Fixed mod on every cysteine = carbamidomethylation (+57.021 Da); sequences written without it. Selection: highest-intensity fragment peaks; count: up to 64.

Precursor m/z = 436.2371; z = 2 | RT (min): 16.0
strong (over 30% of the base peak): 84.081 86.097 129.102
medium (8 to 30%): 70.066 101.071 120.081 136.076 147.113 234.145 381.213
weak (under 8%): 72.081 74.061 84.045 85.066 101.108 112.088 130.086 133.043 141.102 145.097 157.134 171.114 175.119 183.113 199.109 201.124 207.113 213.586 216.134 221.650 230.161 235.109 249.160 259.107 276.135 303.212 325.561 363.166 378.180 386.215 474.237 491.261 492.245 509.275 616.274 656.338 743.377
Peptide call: KSFQFSK
Estimated probability: 99%
Mods: none; Molecular formula: C41H62N10O11; Calculated mass: 870.4600 Da; Error: -0.4 ppm; Matched intensity: 60%
Explained peaks:
immonium Q-NH3: 84.045
immonium K-NH3: 84.081
immonium Q: 101.071
a1: 101.108
immonium F: 120.081
y1-H2O: 129.102
y1-NH3: 130.086
y1: 147.113
b2-NH3: 199.109
b2: 216.134
y2: 234.145
y3: 381.213
b4-NH3: 474.237
b4: 491.261
y4-NH3: 492.245
y4: 509.275
y5: 656.338
y6: 743.377

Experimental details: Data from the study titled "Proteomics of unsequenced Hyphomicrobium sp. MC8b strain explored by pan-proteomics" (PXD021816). Sample from Hyphomicrobium sp. MC8b. Sample details: strain: MC8b; material: cells; medium: mineral minimal medium; time: exponential phase; genome: PRJEB40967. The protease here was trypsin. Which instrument? Q Exactive HF.